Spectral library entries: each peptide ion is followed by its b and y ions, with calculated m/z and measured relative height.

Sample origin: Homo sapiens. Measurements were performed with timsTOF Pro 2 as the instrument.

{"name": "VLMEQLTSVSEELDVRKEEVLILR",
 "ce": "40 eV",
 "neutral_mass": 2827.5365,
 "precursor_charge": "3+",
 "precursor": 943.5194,
 "peaks": [[578.3641,999,"y(9)++"],[1058.0864,903,"y(18)++"],[1007.5626,891,"y(17)++"],[964.0466,710,"y(16)++"],[344.2002,650,"b(3)"],[741.9537,650,"y(12)++"],[601.3014,638,"b(5)"],[806.4750,638,"y(13)++"],[627.8983,590,"y(10)++"],[1114.6284,541,"y(19)++"],[1243.1791,505,"y(21)++"],[500.3135,457,"y(8)++"],[1308.6993,445,"y(22)++"],[815.4332,433,"b(7)"],[1178.6577,433,"y(20)++"],[1346.6508,361,"b(12)"],[714.3855,325,"b(6)"],[401.2871,301,"y(3)"],[613.4396,265,"y(5)"],[914.5124,265,"y(15)++"],[473.2428,132,"b(4)"],[870.9963,120,"y(14)++"],[915.4693,120,"b(16)++"],[1001.5336,120,"b(9)"]]}

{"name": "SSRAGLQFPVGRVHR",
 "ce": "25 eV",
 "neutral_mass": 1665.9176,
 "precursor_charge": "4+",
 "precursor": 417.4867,
 "peaks": [[410.7487,999,"y(7)++"],[362.2223,823,"y(6)++"],[522.2853,814,"b(10)++"],[548.3121,657,"y(9)++"],[567.3474,509,"y(4)"],[411.2463,472,"y(3)"],[572.3151,444,"b(6)"],[624.3688,407,"y(5)"],[484.2829,278,"y(8)++"],[459.2310,250,"b(5)"],[700.3737,231,"b(7)"],[402.2096,130,"b(4)"],[331.1725,111,"b(3)"]]}

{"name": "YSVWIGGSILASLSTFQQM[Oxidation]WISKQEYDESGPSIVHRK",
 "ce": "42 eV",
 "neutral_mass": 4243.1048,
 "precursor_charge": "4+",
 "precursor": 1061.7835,
 "peaks": [[1300.6646,999,"b(23)++"],[649.3344,948,"b(5)"],[1147.6146,683,"b(11)"],[536.2504,645,"b(4)"],[1217.5946,316,"y(20)++"],[893.5316,303,"y(8)"],[350.1711,126,"b(3)"],[1281.6239,126,"y(21)++"]]}